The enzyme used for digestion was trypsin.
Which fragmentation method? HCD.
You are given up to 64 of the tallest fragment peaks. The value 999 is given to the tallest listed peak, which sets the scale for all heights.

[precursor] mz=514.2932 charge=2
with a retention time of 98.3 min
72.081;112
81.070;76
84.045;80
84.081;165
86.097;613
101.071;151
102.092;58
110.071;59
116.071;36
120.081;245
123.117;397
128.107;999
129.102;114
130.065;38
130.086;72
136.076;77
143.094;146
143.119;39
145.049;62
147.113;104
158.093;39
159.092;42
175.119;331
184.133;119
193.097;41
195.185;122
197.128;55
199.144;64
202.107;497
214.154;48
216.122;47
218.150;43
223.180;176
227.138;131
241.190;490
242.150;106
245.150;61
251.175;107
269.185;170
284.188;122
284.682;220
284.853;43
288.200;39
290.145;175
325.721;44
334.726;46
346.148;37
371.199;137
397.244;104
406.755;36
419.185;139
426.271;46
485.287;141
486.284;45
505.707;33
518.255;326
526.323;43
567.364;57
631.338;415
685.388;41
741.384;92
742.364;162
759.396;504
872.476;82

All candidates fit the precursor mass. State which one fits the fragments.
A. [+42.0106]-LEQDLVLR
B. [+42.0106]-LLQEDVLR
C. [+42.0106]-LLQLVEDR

Candidate C. Matched b and y ions by option: 3 for A, 7 for B and 9 for C.

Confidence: 0.85
Peak assignments:
- 175.12: y1
- 290.15: y2
- 419.19: y3
- 518.26: y4
- 631.34: y5
- 759.40: y6
- 872.48: y7
- 269.19: b2
- 397.24: b3
- 158.09: y1-17
- 741.38: y6-18
- 742.36: y6-17
- 371.20: y6-18^2+
- 251.18: b2-18
- 128.11: a1
- 241.19: a2
- 214.15: int. LQ-28
- 242.15: int. LQ
- 72.08: immonium V
- 84.05: immonium E-18
- 86.10: immonium L/I
- 101.07: immonium Q